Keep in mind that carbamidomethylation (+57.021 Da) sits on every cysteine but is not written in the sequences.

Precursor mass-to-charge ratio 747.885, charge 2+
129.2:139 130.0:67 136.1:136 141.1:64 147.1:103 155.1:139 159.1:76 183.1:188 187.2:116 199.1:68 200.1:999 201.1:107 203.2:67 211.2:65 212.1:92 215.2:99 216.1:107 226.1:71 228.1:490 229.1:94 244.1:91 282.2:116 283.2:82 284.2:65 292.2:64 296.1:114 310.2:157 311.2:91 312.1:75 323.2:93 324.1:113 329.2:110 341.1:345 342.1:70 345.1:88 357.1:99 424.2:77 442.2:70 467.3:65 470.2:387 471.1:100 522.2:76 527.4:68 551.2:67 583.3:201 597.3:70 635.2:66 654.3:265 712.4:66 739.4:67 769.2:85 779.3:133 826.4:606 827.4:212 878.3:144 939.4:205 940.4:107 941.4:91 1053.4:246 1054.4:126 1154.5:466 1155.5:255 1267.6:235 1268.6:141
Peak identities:
  147.1 y1
  310.2 y2
  470.2 y3
  583.3 y4
  654.3 y5
  769.2 y6
  826.4 y7
  939.4 y8
  1053.4 y9
  527.4 y9^2+
  1154.5 y10
  1267.6 y11
  228.1 b2
  341.1 b3
  442.2 b4
  292.2 y2-18
  211.2 b2-17
  323.2 b3-18
  324.1 b3-17
  424.2 b4-18
  200.1 a2
  136.1 immonium Y
  471.1 y3 isotope
  827.4 y7 isotope
  940.4 y8 isotope
  1054.4 y9 isotope
  1155.5 y10 isotope
  1268.6 y11 isotope
Candidates: {"NLLTNIGDALCYK": "99%"}
Formula: C65H107N17O21S; Theoretical neutral mass: 1493.7548 Da; Order not shown by the fragments: N1-L2

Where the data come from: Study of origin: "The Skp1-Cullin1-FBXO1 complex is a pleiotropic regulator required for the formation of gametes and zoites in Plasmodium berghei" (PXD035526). Organism of origin: Plasmodium berghei anka. Sample conditions: strain: ANKA; extract: anti-HA co-immunoprecipitation. Fragment masses are of low resolution, good to about 0.5 m/z.